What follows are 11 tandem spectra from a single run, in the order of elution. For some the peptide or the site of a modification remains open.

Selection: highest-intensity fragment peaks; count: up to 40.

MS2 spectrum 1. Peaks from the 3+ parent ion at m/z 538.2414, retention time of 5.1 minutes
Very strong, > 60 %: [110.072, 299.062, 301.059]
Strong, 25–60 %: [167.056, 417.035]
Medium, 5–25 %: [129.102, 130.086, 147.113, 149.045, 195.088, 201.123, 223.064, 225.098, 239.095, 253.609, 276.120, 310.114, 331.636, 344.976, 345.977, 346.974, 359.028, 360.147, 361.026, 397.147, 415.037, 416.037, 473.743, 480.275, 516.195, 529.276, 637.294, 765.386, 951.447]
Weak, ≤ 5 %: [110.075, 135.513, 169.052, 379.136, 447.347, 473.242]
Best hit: HGN[+0.9840]SHQGEPRDYSK
Probability: 99%
Fragment assignments:
  147.113 y1
  765.386 y6
  951.447 y8
  195.088 b2
  310.114 b3
  397.147 b4
  331.636 b6(2+)
  360.147 b7(2+)
  129.102 y1-H2O
  130.086 y1-NH3
  379.136 b4-H2O
  516.195 b5-H2O
  110.072 H immonium

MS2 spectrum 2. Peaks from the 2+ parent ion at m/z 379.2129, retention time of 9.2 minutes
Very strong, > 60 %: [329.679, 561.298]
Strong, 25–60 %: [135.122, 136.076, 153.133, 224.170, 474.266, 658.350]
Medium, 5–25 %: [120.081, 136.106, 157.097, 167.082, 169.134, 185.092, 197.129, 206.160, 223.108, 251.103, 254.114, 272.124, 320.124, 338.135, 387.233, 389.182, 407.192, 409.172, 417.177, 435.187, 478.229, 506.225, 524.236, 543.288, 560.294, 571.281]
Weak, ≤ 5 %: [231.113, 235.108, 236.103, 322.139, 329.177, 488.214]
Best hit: VPSSYAK[+6.0201]
Probability: 99%
Fragment assignments:
  153.133 y1
  224.170 y2
  387.233 y3
  474.266 y4
  561.298 y5
  658.350 y6
  329.679 y6(2+)
  197.129 b2
  135.122 y1-H2O
  136.106 y1-NH3
  206.160 y2-H2O
  543.288 y5-H2O
  169.134 a2
  157.097 int(PS-CO)
  167.082 int(PS-H2O)
  185.092 int(PS)
  223.108 int(SY-CO)
  235.108 int(YA)
  251.103 int(SY)
  254.114 int(PSS-H2O)
  272.124 int(PSS)
  320.124 int(SSY-H2O)
  322.139 int(SYA)
  338.135 int(SSY)
  409.172 int(SSYA)
  435.187 int(PSSY)
  506.225 int(PSSYA)
  136.076 Y immonium

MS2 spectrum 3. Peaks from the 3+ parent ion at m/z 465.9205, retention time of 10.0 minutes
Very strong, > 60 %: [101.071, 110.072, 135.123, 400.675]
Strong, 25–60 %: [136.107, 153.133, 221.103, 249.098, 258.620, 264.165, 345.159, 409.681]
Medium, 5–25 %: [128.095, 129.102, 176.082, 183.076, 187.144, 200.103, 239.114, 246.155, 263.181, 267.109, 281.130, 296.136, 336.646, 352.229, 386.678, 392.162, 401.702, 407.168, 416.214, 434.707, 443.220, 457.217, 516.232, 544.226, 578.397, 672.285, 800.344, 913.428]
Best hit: EHGTHQQLLAQK[+6.0201]
Probability: 85%
Fragment assignments:
  153.133 y1
  352.229 y3
  578.397 y5
  267.109 b2
  409.681 b7(2+)
  135.123 y1-H2O
  136.107 y1-NH3
  263.181 y2-H2O
  264.165 y2-NH3
  249.098 b2-H2O
  407.168 b4-H2O
  544.226 b5-H2O
  672.285 b6-H2O
  336.646 b6-H2O(2+)
  800.344 b7-H2O
  400.675 b7-H2O(2+)
  913.428 b8-H2O
  457.217 b8-H2O(2+)
  239.114 a2
  296.136 a3
  200.103 int(AQ)
  101.071 Q immonium
  110.072 H immonium

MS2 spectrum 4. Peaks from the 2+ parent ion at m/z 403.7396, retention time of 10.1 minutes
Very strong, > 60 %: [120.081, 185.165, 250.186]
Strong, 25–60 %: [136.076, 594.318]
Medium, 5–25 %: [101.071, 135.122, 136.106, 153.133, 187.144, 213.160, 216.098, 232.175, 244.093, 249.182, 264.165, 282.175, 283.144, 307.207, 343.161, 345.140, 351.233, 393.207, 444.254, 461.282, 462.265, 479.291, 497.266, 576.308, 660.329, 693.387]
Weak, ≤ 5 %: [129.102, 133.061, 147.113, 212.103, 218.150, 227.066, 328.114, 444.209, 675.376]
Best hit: LVDQTPK[+6.0201]
Probability: 99%
Fragment assignments:
  153.133 y1
  250.186 y2
  351.233 y3
  479.291 y4
  594.318 y5
  693.387 y6
  213.160 b2
  135.122 y1-H2O
  136.106 y1-NH3
  232.175 y2-H2O
  461.282 y4-H2O
  462.265 y4-NH3
  576.308 y5-H2O
  675.376 y6-H2O
  185.165 a2
  216.098 int(DQ-CO)
  244.093 int(DQ)
  343.161 int(VDQ)
  345.140 int(DQT)
  444.209 int(VDQT)
  101.071 Q immonium

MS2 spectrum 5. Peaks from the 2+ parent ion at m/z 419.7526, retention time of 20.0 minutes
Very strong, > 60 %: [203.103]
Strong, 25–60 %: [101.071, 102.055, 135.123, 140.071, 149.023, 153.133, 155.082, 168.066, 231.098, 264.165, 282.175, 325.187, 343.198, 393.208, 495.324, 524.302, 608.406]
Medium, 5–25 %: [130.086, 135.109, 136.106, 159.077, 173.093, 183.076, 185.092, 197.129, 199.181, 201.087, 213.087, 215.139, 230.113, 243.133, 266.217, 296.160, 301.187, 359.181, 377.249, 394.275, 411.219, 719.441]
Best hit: TELTQIK[+6.0201]
Probability: 99%
Fragment assignments:
  153.133 y1
  266.217 y2
  394.275 y3
  495.324 y4
  608.406 y5
  231.098 b2
  135.123 y1-H2O
  136.106 y1-NH3
  377.249 y3-NH3
  719.441 y6-H2O
  213.087 b2-H2O
  203.103 a2
  325.187 int(LTQ-H2O)
  343.198 int(LTQ)
  101.071 Q immonium
  102.055 E immonium

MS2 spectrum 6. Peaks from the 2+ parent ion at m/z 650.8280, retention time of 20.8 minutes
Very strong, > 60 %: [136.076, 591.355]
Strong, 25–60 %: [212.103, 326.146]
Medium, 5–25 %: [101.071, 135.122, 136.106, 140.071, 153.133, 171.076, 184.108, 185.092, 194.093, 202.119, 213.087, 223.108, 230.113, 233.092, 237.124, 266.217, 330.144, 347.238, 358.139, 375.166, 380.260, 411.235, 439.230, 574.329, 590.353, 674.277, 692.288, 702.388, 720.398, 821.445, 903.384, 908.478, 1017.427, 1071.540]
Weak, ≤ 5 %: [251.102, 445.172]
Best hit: QTYSTEPNNLK[+6.0201]
Probability: 99%
Fragment assignments:
  153.133 y1
  266.217 y2
  380.260 y3
  591.355 y5
  720.398 y6
  821.445 y7
  908.478 y8
  1071.540 y9
  230.113 b2
  135.122 y1-H2O
  136.106 y1-NH3
  574.329 y5-NH3
  702.388 y6-H2O
  212.103 b2-H2O
  213.087 b2-NH3
  375.166 b3-H2O
  692.288 b6-H2O
  903.384 b8-H2O
  1017.427 b9-H2O
  101.071 a1
  202.119 a2
  223.108 int(YS-CO)
  233.092 int(YS-H2O)
  251.102 int(YS)
  326.146 int(PNN)
  439.230 int(PNNL)
  136.076 Y immonium

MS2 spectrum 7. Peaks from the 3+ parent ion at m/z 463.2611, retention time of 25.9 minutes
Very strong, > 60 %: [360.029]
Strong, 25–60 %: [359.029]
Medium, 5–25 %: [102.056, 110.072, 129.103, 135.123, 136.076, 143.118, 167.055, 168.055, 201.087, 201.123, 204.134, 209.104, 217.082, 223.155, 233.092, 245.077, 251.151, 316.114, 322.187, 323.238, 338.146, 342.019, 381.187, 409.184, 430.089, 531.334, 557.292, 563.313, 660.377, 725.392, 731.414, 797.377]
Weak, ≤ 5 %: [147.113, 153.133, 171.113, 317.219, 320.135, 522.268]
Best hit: KLSQQAAELRDK as its M+1 isotope
Probability: 75%
Fragment assignments:
  147.113 y1
  531.334 y4
  660.377 y5
  731.414 y6
  563.313 b10(2+)
  129.103 y1-H2O
  102.056 E immonium

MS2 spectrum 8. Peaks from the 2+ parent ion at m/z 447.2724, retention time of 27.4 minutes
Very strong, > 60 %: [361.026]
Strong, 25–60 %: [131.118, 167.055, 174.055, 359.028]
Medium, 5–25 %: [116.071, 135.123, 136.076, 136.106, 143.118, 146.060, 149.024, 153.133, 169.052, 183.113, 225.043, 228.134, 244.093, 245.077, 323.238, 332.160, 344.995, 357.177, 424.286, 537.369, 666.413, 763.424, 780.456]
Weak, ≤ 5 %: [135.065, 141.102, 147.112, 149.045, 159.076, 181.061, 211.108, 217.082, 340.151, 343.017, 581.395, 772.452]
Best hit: INELTGIK[+6.0201]
Probability: 99%
Fragment assignments:
  153.133 y1
  323.238 y3
  424.286 y4
  537.369 y5
  666.413 y6
  780.456 y7
  228.134 b2
  357.177 b3
  135.123 y1-H2O
  136.106 y1-NH3
  763.424 y7-NH3
  211.108 b2-NH3
  340.151 b3-NH3

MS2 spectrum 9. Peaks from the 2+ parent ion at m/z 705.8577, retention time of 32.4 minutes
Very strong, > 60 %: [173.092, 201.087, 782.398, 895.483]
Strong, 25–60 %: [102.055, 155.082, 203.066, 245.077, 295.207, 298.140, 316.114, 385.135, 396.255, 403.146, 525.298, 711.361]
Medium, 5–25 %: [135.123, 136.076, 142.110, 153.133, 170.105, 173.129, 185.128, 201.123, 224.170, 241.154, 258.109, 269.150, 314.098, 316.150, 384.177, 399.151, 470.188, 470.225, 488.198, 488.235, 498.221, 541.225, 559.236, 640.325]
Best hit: AEDSLLAADETAAK[+6.0201]
Probability: 99%
Fragment assignments:
  153.133 y1
  224.170 y2
  295.207 y3
  396.255 y4
  525.298 y5
  640.325 y6
  711.361 y7
  782.398 y8
  895.483 y9
  201.087 b2
  316.114 b3
  403.146 b4
  135.123 y1-H2O
  385.135 b4-H2O
  498.221 b5-H2O
  173.092 a2
  173.129 int(SL-CO)
  185.128 int(LA)
  201.123 int(SL)
  203.066 int(DS)
  245.077 int(ED)
  258.109 int(AAD)
  298.140 int(DSL-H2O)
  316.150 int(DSL)
  102.055 E immonium

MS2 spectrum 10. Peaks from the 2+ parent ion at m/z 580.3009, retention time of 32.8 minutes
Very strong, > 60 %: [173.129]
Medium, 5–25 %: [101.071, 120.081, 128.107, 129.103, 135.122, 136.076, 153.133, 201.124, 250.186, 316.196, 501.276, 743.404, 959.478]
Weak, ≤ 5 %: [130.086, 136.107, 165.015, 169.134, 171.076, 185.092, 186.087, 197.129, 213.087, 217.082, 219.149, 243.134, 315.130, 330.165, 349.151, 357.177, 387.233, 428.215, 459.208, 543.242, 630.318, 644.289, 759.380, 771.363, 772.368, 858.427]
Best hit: TVTDLENAYK[+6.0201]
Probability: 99%
Fragment assignments:
  153.133 y1
  316.196 y2
  387.233 y3
  501.276 y4
  630.318 y5
  743.404 y6
  858.427 y7
  959.478 y8
  201.124 b2
  135.122 y1-H2O
  136.107 y1-NH3
  173.129 a2
  186.087 int(NA)
  217.082 int(TD)
  243.134 int(LE)
  315.130 int(ENA)
  330.165 int(TDL)
  349.151 int(NAY)
  357.177 int(LEN)
  428.215 int(LENA)
  459.208 int(TDLE)
  136.076 Y immonium

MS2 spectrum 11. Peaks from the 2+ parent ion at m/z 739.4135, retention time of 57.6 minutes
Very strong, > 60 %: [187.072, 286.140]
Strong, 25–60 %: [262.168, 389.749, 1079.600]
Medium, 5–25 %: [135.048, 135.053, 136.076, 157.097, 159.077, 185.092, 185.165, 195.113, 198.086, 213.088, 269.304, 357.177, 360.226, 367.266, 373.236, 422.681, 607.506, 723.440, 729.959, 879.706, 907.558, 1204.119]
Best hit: GEVLGDALQLDTLK[+6.0201]
Probability: 90%
Fragment assignments:
  367.266 y3
  723.440 y6
  907.558 y8
  1079.600 y10
  187.072 b2
  286.140 b3
  159.077 a2
  357.177 int(QLD)

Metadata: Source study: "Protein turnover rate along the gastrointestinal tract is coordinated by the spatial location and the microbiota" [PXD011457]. The sample analysed here came from Mus musculus. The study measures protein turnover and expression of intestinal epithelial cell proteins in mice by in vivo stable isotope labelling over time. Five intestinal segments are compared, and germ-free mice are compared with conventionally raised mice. Recorded for this sample: treatment: germ-free. For digestion, trypsin was used. For these spectra the fragmentation method was HCD.